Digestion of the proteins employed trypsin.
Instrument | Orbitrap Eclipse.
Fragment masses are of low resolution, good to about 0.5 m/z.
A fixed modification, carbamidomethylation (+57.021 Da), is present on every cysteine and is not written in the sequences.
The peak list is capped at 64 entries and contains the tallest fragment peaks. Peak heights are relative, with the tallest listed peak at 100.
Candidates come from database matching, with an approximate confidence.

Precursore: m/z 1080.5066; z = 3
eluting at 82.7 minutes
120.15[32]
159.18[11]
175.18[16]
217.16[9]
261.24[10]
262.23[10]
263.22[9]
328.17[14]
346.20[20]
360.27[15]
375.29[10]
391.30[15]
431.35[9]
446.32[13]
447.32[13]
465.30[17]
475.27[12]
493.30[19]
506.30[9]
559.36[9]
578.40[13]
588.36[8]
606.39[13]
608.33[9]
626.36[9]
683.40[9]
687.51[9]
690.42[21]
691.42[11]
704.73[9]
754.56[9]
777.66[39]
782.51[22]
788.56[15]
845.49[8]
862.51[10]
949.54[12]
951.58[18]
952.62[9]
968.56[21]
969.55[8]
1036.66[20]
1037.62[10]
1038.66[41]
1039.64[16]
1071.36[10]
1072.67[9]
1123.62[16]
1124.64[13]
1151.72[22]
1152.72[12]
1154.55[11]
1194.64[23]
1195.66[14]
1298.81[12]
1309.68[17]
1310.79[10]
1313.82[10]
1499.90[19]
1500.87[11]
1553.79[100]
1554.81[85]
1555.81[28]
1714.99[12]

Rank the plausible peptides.
1. NHDTSAGVGEWGQSVSQGGSFLSYTQLAAER [near certain, 99%]

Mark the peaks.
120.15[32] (immonium F)
159.18[11] (immonium W)
175.18[16] (y1)
217.16[9] (unassigned)
261.24[10] (unassigned)
262.23[10] (unassigned)
263.22[9] (unassigned)
328.17[14] (unassigned)
346.20[20] (unassigned)
360.27[15] (unassigned)
375.29[10] (y3)
391.30[15] (unassigned)
431.35[9] (unassigned)
446.32[13] (y4)
447.32[13] (unassigned)
465.30[17] (unassigned)
475.27[12] (unassigned)
493.30[19] (unassigned)
506.30[9] (unassigned)
559.36[9] (y5)
578.40[13] (unassigned)
588.36[8] (unassigned)
606.39[13] (b12²⁺)
608.33[9] (b6-H2O)
626.36[9] (b6)
683.40[9] (b7)
687.51[9] (y6)
690.42[21] (unassigned)
691.42[11] (unassigned)
704.73[9] (unassigned)
754.56[9] (b15-H2O²⁺ or a8)
777.66[39] (unassigned)
782.51[22] (b8)
788.56[15] (y7)
845.49[8] (unassigned)
862.51[10] (unassigned)
949.54[12] (unassigned)
951.58[18] (y8)
952.62[9] (y8+i)
968.56[21] (b10)
969.55[8] (b10+i)
1036.66[20] (unassigned)
1037.62[10] (unassigned)
1038.66[41] (y9)
1039.64[16] (y9+i)
1071.36[10] (unassigned)
1072.67[9] (unassigned)
1123.62[16] (unassigned)
1124.64[13] (unassigned)
1151.72[22] (y10)
1152.72[12] (y10+i)
1154.55[11] (b11)
1194.64[23] (b12-NH3)
1195.66[14] (b12-NH3+i)
1298.81[12] (y11)
1309.68[17] (unassigned)
1310.79[10] (unassigned)
1313.82[10] (unassigned)
1499.90[19] (y14)
1500.87[11] (y14+i)
1553.79[100] (unassigned)
1554.81[85] (unassigned)
1555.81[28] (unassigned)
1714.99[12] (y16)

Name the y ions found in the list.
y1, y3, y4, y5, y6, y7, y8, y9, y10, y11, y14 and y16.

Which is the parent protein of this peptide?
GYF domain-containing protein (TGME49_224610, S8G5L8), residues 1339 to 1369.

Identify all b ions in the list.
b6, b7, b8, b10, b11 and b12.